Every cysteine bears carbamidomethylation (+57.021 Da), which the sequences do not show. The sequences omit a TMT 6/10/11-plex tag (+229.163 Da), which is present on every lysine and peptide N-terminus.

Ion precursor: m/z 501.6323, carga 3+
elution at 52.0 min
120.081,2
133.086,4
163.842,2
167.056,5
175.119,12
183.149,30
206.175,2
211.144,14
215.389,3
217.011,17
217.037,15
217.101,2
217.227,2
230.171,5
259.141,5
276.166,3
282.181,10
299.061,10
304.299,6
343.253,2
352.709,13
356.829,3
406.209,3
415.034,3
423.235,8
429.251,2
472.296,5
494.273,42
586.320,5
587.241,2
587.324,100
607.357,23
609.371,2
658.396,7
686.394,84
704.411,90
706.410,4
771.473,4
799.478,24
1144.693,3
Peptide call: LEDVLPLAFTR (99%)
Theoretical neutral mass: 1501.8707 Da; Precursor mass error: +2.9 ppm; Intensity explained: 84%; Organism: Rattus norvegicus; Observed mass: 1501.875 Da; Order not fixed by the main ion series: none
Annotated peaks: 175.119 is y1, 276.166 is y2, 423.235 is y3, 494.273 is y4, 607.357 is y5, 704.411 is y6, 352.709 is y6++, 343.253 is b1, 472.296 is b2, 587.324 is b3, 686.394 is b4, 799.478 is b5, 259.141 is y2-NH3, 406.209 is y3-NH3, 658.396 is a4, 183.149 is int. LP-CO, 211.144 is int. LP, 282.181 is int. PLA, 429.251 is int. PLAF, 120.081 is F immonium, 230.171 is whole tag

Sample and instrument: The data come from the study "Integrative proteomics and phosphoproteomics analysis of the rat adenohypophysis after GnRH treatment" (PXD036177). The analysed material came from Rattus norvegicus. Experimental condition: material: adenohypophysis; multiplexed conditions: negative control and GnRH (gonadorelin) treated. Cleaved with trypsin. Fragmentation by HCD; spectra measured on Q Exactive HF.